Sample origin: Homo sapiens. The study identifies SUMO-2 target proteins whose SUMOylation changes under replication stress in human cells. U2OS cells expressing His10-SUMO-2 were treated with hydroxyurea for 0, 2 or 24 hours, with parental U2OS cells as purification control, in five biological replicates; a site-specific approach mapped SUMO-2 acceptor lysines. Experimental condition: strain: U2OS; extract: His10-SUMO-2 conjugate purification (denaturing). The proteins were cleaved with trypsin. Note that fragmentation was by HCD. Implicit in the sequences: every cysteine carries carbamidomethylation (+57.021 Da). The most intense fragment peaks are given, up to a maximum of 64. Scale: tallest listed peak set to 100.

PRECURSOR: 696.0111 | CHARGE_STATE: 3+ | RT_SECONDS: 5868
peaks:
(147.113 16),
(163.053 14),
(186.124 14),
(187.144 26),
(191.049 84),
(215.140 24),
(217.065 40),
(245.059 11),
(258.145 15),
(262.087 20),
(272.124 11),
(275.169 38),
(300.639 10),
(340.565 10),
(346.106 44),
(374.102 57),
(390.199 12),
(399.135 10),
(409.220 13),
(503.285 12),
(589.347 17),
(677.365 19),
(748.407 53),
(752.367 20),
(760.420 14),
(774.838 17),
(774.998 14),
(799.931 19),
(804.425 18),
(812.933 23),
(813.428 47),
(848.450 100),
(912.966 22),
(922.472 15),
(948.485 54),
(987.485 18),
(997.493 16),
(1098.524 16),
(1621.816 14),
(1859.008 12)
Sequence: (carb)-M(ox)AEAESQVSHLEVILDQK, probability 99%
Theoretical neutral mass: 2085.0048 Da
Matched intensity: 49%
Source protein: ERC protein 2 (ERC2, O15083)
Organism: Homo sapiens
Peak identities: 147.113 y1+; 275.169 y2+; 390.199 y3+; 503.285 y4+; 748.407 y13++; 812.933 y14++; 848.450 y15++; 912.966 y16++; 948.485 y17++; 191.049 b1+; 262.087 b2+; 258.145 y2-NH3+; 804.425 y14-NH3++; 163.053 a1+; 272.124 int. AEA